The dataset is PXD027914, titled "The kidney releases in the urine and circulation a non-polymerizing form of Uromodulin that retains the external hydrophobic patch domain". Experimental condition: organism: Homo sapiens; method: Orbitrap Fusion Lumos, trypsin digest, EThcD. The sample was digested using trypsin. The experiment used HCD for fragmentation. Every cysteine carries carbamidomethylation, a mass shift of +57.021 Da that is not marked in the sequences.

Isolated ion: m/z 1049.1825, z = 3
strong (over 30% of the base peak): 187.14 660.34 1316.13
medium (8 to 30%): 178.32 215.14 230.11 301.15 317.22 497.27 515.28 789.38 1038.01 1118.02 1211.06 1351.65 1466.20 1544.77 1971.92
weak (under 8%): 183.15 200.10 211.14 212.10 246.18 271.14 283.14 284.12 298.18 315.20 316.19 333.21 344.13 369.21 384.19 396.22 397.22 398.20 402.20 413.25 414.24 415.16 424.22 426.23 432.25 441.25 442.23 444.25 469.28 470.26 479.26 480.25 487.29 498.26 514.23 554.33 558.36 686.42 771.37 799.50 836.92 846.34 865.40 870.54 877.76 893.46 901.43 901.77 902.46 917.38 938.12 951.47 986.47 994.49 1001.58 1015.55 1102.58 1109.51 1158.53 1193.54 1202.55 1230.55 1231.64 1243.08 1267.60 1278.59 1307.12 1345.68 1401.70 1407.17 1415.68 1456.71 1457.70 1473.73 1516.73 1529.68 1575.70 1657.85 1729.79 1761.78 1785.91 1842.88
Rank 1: TITQAPIWCSSDLRDGNQSLIEPMDAVK
Assignment confidence: secure, 99%
Mods: only the fixed ones; Calculated monoisotopic mass: 3144.5220 Da; Mass error: +1.2 ppm; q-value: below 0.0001
Marked peaks: internal PI-CO = 183.15, a2 = 187.14, internal QA = 200.10, internal PI = 211.14, internal TQ-H2O = 212.10, b2 = 215.14, internal TQ = 230.11, y2 = 246.18, internal TQA-H2O = 283.14, b3-H2O = 298.18, internal TQA = 301.15, b3 = 316.19, y3 = 317.22, internal PMD = 344.13, internal PIW = 397.22, internal TQAP = 398.20, y4-H2O = 414.24, internal PMDA = 415.16, b4-H2O = 426.23, y4 = 432.25, b4 = 444.25, a5 = 487.29, b5-H2O = 497.27, b5-NH3 = 498.26, internal PMDAV = 514.23, b5 = 515.28, y6 = 660.34, y7-H2O = 771.37, y7 = 789.38, y15^2 = 836.92, y16^2 = 893.46, b16^2 = 901.43, y8 = 902.46, y18^2 = 994.49, y9 = 1015.55, y19^2 = 1038.01, y10 = 1102.58, y20-NH3^2 = 1109.51, y20^2 = 1118.02, y21-NH3^2 = 1202.55, y21^2 = 1211.06, y22^2 = 1267.60, y23-H2O^2 = 1307.12, y23^2 = 1316.13, y24^2 = 1351.65, y13 = 1401.70, y25-NH3^2 = 1407.17, y25^2 = 1415.68, y26-NH3^2 = 1457.70, y26^2 = 1466.20, y14 = 1516.73, y16 = 1785.91